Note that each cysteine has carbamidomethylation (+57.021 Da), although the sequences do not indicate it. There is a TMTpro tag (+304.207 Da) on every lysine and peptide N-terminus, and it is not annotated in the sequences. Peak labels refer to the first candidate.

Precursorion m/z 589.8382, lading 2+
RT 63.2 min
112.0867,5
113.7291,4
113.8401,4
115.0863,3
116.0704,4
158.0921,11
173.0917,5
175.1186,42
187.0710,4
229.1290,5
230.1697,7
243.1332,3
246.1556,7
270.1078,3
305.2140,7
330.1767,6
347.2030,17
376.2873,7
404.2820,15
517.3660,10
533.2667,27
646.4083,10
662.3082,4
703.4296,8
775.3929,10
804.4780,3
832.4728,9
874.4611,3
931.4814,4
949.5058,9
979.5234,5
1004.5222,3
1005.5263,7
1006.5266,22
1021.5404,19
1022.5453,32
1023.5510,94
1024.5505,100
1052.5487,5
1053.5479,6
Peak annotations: y1 = 175.1186, y2 = 246.1556, y3 = 347.2030, y5 = 533.2667, y6 = 662.3082, y7 = 775.3929, b1 = 404.2820, b2 = 517.3660, b3 = 646.4083, b4 = 703.4296, b5 = 832.4728, y1-NH3 = 158.0921, y2-NH3 = 229.1290, y3-NH3 = 330.1767, a1 = 376.2873, a5 = 804.4780, imm(R-NH3) = 112.0867, whole tag = 305.2140
Suggested sequence: VLEGETAR
Confidence: 99%
Mods: only the fixed ones
Monoisotopic mass: 1177.6627 Da
Share of listed intensity explained: 37%
Backbone bonds with an ion: 7 of 7
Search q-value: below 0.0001
From protein: Titin (TTN, Q8WZ42)
Location: 1852-1859
Observed mass: 1177.662 Da

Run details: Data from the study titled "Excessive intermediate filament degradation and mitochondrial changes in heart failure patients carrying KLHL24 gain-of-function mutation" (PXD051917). Taxon: Homo sapiens. Proteolysis was carried out with trypsin. Run on Orbitrap Exploris 480, fragmented with HCD.